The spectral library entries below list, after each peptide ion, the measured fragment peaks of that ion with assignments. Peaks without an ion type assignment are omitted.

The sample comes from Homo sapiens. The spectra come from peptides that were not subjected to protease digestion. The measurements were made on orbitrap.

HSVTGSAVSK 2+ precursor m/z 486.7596
[
72.082 <16.75> = immonium V,
84.082 <6.90> = immonium K-17,
110.072 <81.10> = immonium H,
129.103 <16.24> = y(1)-18,
130.087 <5.88> = y(1)-17,
147.113 <14.29> = y(1),
197.104 <3.84> = a(2),
216.135 <8.36> = y(2)-18,
225.099 <29.69> = b(2),
234.146 <34.50> = y(2),
306.156 <2.59> = b(3)-18,
324.168 <5.06> = b(3),
333.214 <6.67> = y(3),
548.305 <5.46> = y(6),
551.261 <3.52> = b(6)-18,
569.270 <4.33> = b(6),
612.307 <3.18> = a(7),
622.295 <20.39> = b(7)-18,
640.306 <20.75> = b(7),
649.352 <16.48> = y(7),
711.381 <3.21> = a(8),
721.367 <10.35> = b(8)-18,
739.375 <12.03> = b(8),
748.421 <22.92> = y(8),
817.445 <2.54> = y(9)-18,
826.412 <5.13> = b(9),
835.456 <34.86> = y(9),
972.513 <100.00> = p
]
Posterior probability: 0.99

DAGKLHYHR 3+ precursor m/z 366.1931
[
84.081 <15.36> = immonium K-17,
86.097 <7.98> = immonium L/I,
88.040 <28.93> = a(1),
110.072 <21.22> = immonium H,
136.076 <12.95> = immonium Y,
159.077 <67.38> = a(2),
175.119 <34.91> = y(1),
186.124 <17.98> = int. GK,
187.072 <12.72> = b(2),
238.124 <5.26> = y(3)^2,
251.150 <5.91> = int. LH,
299.208 <4.28> = int. GKL,
312.178 <19.57> = y(2),
436.266 <5.58> = int. GKLH,
475.242 <43.46> = y(3),
612.301 <79.25> = y(4),
725.387 <49.51> = y(5),
853.482 <13.09> = y(6),
910.501 <100.00> = y(7),
981.541 <56.25> = y(8)
]
Posterior probability: 0.99

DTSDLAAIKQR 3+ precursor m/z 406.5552
[
86.096 <68.86> = immonium L/I,
88.040 <16.67> = a(1),
143.082 <7.63> = int. AA,
175.120 <32.11> = y(1),
189.087 <58.12> = a(2),
199.072 <8.69> = b(2)-18,
201.124 <15.81> = int. DL-28,
203.067 <9.12> = int. SD,
217.082 <15.32> = b(2),
229.117 <6.82> = int. DL,
303.178 <11.10> = y(2),
308.200 <11.10> = y(5)^2,
316.151 <16.31> = int. SDL,
431.273 <29.86> = y(3),
457.775 <19.01> = y(8)^2,
544.357 <30.51> = y(4),
615.394 <60.14> = y(5),
686.432 <100.00> = y(6),
799.518 <52.87> = y(7),
1001.574 <59.20> = y(9)
]
Posterior probability: 0.99